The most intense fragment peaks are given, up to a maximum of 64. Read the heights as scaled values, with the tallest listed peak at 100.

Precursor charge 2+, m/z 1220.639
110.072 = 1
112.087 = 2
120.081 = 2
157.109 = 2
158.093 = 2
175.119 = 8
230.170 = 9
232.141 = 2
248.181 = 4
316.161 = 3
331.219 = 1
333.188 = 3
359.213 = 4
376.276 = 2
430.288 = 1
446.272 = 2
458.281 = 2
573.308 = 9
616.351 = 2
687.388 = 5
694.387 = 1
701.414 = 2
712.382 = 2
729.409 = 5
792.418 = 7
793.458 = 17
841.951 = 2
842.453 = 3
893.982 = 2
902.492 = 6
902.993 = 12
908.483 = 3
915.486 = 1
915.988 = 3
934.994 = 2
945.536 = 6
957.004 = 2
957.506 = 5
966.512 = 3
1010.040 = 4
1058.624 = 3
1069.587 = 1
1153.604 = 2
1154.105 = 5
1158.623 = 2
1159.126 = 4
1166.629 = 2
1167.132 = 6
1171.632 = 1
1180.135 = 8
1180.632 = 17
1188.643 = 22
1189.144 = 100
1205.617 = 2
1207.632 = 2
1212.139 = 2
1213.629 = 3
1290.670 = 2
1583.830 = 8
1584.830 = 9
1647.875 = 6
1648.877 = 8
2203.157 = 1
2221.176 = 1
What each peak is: 112.087 Imm-R-NH3, 120.081 Imm-F, 157.109 y1-H2O, 158.093 y1-NH3, 175.119 y1, 230.170 whole tag, 232.141 y2, 316.161 y3-NH3, 331.219 a1, 333.188 y3, 359.213 b1, 430.288 a2, 446.272 y4, 458.281 b2, 573.308 b3, 694.387 y6, 701.414 a4, 712.382 b4-NH3, 729.409 b4, 793.458 y7, 908.483 y8, 1069.587 b7-NH3, 1188.643 parent-CH4SO²⁺, 1207.632 y11, 1212.139 parent-NH3²⁺, 1290.670 y12-CH4SO, 1583.830 b12-CH4SO, 1584.830 b12-CH4SO M+1, 1647.875 y15-CH4SO, 1648.877 y15-CH4SO M+1
Candidate: (tmt)-EVDRPFLM(ox)AVEDVFTITGR
Probability correct: 99%
Molecular formula: C106[13C]4H175N26[15N]O33S | Monoisotopic mass: 2439.2671 Da | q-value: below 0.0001 | From protein: Elongation factor Tu (tuf, P33171) | Species: Synechococcus elongatus

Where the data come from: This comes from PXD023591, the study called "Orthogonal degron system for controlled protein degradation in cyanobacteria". The biological material was derived from Synechococcus elongatus PCC 7942 = FACHB-805. Sample details: strain: PCC 7942; method: TMT labelling, nanoLC-MS/MS Q Exactive HF-X, HCD DDA; mixed conditions: uninduced, 2 h induced, 4 h induced degron system (3 replicates each). Proteolytic enzyme: trypsin.